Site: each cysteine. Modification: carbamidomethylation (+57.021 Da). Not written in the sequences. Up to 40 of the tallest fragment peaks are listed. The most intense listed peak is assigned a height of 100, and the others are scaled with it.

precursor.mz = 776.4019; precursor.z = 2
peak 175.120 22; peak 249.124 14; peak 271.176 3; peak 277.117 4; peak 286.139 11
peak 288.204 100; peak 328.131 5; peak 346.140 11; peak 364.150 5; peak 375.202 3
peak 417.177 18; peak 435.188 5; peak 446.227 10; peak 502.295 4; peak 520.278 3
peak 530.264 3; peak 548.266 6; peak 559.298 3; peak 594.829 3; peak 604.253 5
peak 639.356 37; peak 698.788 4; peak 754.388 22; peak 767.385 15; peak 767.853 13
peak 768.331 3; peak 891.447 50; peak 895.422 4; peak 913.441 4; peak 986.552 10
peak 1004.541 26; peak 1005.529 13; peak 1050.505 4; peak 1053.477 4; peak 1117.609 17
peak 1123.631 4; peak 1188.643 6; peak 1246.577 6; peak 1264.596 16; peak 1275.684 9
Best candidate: EFSALLHDHVDLR (0.99)
PTMs: none
Chemical formula: C69H106N20O21
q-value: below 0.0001
Taxon: Brucella abortus
Measured neutral mass: 1550.789 Da
Order taken from the database: E1-F2, V10-D11
Peak annotations: {"175.120": "y1", "249.124": "a2", "271.176": "y2-NH3", "277.117": "b2", "288.204": "y2", "346.140": "b3-H2O", "364.150": "b3", "417.177": "b4-H2O", "435.188": "b4", "446.227": "y7^2+", "502.295": "y4", "520.278": "a5", "530.264": "b5-H2O", "548.266": "b5", "594.829": "y10^2+", "639.356": "y5", "754.388": "y6", "767.385": "prec-H2O^2+", "891.447": "y7", "895.422": "b8-H2O", "913.441": "b8", "1004.541": "y8", "1050.505": "b9", "1117.609": "y9", "1188.643": "y10", "1246.577": "b11-H2O", "1264.596": "b11", "1275.684": "y11"}

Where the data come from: Species: Brucella abortus. Conditions of this sample: strain: 104-M; material: cells. enzyme=trypsin. Recorded on Q Exactive.